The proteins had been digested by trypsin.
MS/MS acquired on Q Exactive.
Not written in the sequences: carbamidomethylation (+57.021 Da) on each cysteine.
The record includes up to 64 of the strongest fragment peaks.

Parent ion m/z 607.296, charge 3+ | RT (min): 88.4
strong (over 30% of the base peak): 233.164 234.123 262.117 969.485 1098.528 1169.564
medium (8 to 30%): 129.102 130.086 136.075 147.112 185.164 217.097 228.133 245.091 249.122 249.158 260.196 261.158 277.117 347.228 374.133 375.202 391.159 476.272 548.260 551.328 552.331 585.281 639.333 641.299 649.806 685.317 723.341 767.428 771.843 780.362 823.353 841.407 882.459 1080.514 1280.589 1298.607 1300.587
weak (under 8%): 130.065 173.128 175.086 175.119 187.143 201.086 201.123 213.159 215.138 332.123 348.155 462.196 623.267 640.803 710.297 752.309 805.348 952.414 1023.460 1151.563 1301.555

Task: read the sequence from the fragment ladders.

The precursor has m/z 607.296 and charge 3+, which gives a neutral mass of 1818.866 Da.

y series, C-terminal end first, starting from the mass of water plus a proton (19.018):
y1 147.112: +128.094 = K
y2 260.196: +113.084 = L/I
y3 347.228: +87.032 = S
y4 476.272: +129.044 = E
y5 639.333: +163.061 = Y
y6 767.428: +128.095 = K
y7 882.459: +115.031 = D
y8 969.485: +87.026 = S
y9 1098.528: +129.043 = E
y10 1169.564: +71.036 = A
y11 1298.607: +129.043 = E
The last y ion falls 521.27 short of MH+, which corresponds to a gap, not read here

The b-ion series, read from the N-terminus, with a start of 1.007 (one proton):
b2 261.158: +260.151 = tentatively F + L/I, order unknown
b3 375.202: +114.044 = N

The complement of y 1298.607 lies 147.07 from b 375.202: F

Reading, N- to C-terminus: <260.151>NFEAESDKYESLK (unresolved stretches are given as masses). Leu and Ile weigh the same, so both are written L.

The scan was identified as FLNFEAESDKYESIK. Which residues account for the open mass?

- FL: calculated 260.152, observed 260.151
Its calculated mass is 1818.868 Da, and the precursor gives 1818.866.

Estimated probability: 99%
Fragment annotation: [(129.102, "y1-H2O"), (130.086, "y1-NH3"), (136.075, "immonium Y"), (147.112, "y1"), (173.128, "SI-CO internal"), (201.086, "EA internal"), (201.123, "SI internal"), (228.133, "LN internal"), (233.164, "a2"), (234.123, "NF-CO internal"), (249.122, "FE-CO internal"), (260.196, "y2"), (261.158, "b2"), (262.117, "NF internal"), (277.117, "FE internal"), (347.228, "y3"), (348.155, "FEA internal"), (375.202, "b3"), (391.159, "NFE internal"), (462.196, "NFEA internal"), (476.272, "y4"), (585.281, "y10(2+)"), (639.333, "y5"), (640.803, "y11-H2O(2+)"), (641.299, "y11-NH3(2+)"), (649.806, "y11(2+)"), (723.341, "y12(2+)"), (767.428, "y6"), (771.843, "b13-H2O(2+)"), (780.362, "y13(2+)"), (882.459, "y7"), (969.485, "y8"), (1080.514, "y9-H2O"), (1098.528, "y9"), (1151.563, "y10-H2O"), (1169.564, "y10"), (1280.589, "y11-H2O"), (1298.607, "y11")]